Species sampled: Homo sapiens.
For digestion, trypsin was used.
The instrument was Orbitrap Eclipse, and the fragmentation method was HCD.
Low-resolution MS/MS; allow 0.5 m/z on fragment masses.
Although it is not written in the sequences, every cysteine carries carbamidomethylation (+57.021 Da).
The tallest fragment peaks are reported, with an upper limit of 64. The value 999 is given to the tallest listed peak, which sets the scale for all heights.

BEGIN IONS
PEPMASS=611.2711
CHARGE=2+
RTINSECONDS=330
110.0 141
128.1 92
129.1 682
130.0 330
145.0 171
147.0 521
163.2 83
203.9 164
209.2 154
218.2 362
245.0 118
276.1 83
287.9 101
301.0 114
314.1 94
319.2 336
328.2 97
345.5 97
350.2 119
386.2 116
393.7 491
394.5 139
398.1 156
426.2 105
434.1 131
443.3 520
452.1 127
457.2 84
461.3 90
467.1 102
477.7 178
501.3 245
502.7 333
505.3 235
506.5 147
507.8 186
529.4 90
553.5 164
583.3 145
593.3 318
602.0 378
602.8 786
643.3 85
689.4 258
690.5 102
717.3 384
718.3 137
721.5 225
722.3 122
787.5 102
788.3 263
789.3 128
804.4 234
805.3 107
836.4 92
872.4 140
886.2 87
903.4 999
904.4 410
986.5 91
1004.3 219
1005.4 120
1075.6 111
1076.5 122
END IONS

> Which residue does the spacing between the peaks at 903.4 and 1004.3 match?
A residue mass of 101.0, that of threonine (T), matches the observed gap of 100.9.

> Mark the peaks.
y1+ 147.0 | y2+ 218.2 | y3+ 319.2 | y4+ 434.1 | y5+ 505.3 | y7+ 721.5 | y8+ 836.4 | b3+ 386.2 | b4+ 501.3 | b6+ 717.3 | b7+ 788.3 | b8+ 903.4 | b9+ 1004.3 | b9++ 502.7 | b10+ 1075.6 | a1+ or y1-H2O+ 129.1 | precursor-H2O++ 602.0 | b6+ iso1 718.3 | y7+ iso1 722.3 | b7+ iso1 789.3 | b8+ iso1 904.4 | b9+ iso1 1005.4

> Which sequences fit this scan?
RNDDSEADTAK
Conf.: high, 99%